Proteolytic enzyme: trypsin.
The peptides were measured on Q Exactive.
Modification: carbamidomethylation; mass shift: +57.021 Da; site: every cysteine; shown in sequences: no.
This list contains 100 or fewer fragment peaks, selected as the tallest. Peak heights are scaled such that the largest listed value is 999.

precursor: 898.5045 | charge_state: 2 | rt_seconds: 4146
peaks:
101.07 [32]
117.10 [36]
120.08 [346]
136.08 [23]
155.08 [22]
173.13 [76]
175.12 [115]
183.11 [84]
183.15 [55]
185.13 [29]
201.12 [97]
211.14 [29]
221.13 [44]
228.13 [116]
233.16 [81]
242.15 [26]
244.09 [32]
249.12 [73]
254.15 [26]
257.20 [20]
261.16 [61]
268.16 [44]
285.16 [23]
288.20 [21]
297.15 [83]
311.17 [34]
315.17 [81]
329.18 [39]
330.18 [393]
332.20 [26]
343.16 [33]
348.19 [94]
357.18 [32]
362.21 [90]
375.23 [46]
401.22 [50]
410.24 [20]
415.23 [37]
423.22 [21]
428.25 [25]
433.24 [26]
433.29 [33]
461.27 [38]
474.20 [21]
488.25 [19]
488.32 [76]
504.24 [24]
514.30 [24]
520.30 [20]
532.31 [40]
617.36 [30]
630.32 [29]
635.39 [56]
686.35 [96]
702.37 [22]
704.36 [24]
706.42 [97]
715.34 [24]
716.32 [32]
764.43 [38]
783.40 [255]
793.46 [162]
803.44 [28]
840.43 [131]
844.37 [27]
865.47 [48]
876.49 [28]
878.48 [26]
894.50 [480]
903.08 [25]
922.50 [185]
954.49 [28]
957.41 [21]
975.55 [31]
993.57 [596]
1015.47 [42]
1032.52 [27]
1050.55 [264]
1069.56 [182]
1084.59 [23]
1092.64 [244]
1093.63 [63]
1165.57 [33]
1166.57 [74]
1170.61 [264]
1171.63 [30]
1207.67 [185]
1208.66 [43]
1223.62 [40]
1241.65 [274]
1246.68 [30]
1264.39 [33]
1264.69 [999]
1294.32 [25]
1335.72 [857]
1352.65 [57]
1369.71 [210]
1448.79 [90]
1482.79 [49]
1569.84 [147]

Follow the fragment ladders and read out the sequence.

Converting the precursor at m/z 898.5045 (2+) to neutral mass gives 1794.994 Da.

Series: y; read from: C-terminus; start: water plus a proton (19.018):
y1 175.12: +156.10 = R
y3 375.23: +200.11 = a gap that could be L/I + S, or T + V
y4 488.32: +113.09 = L/I
y5 635.39: +147.07 = F
y6 706.42: +71.03 = A
y7 793.46: +87.04 = S
y8 894.50: +101.04 = T
y9 993.57: +99.07 = V
y10 1092.64: +99.07 = V
y11 1207.67: +115.03 = D
y12 1264.69: +57.02 = G
y13 1335.72: +71.03 = A
y14 1448.79: +113.07 = L/I
The gap from the last y ion to the whole peptide (MH+) is 347.21, which corresponds to a stretch of undetermined residues

b ladder, read from the N-terminal end, beginning with a proton (1.007):
b2 201.12: +200.11 = a gap that could be L/I + S, or T + V
b3 348.19: +147.07 = F
b4 461.27: +113.08 = L/I
b5 532.31: +71.04 = A
b7 704.36: +172.05 = a gap that could be D + G
b8 803.44: +99.08 = V

Partial sequence: (200.11 Da)FLAGDVVTSAFL(200.11 Da)R. Any L could be I.

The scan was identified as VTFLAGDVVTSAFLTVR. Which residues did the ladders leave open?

VT accounts for the 200.11 gap (calc. 200.116).
TV accounts for the 200.11 gap (calc. 200.116).
The peptide's calculated mass is 1794.988 Da.

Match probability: 99%
Peak assignments: Imm-F (120.08); a2 (173.13); y1 (175.12); b2-18 (183.11); internal LA (185.13); b2 (201.12); internal TF-28 (221.13); internal FL-28 (233.16); internal LAG (242.15); internal AGD (244.09); internal TF (249.12); internal FL (261.16); b3-18 (330.18); internal FLA (332.20); internal AGDV (343.16); b3 (348.19); internal LAGD (357.18); internal TFL (362.21); y3 (375.23); b4 (461.27); y4 (488.32); b5-18 (514.30); b5 (532.31); y5 (635.39); b7-18 (686.35); b7 (704.36); y6 (706.42); y7 (793.46); b8 (803.44); y8-18 (876.49); y8 (894.50); y9-18 (975.55); y9 (993.57); y10 (1092.64); y11 (1207.67); y12-18 (1246.68); y12 (1264.69); y13 (1335.72); y14 (1448.79)